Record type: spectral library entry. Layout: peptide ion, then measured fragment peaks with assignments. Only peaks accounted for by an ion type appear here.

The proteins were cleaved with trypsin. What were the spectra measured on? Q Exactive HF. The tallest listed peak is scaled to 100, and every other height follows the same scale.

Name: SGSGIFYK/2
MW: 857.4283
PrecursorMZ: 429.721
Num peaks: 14
120.081 36 imm. F
129.102 100 y1-H2O
130.087 18 y1-NH3
136.076 29 imm. Y
145.061 15 b2
147.113 30 y1
240.134 7 internal SGI-H2O
258.146 9 internal SGI
271.103 5 b4-H2O
310.176 15 y2
457.246 20 y3
627.354 7 y5
714.382 5 y6
771.401 4 y7
Probability: 0.99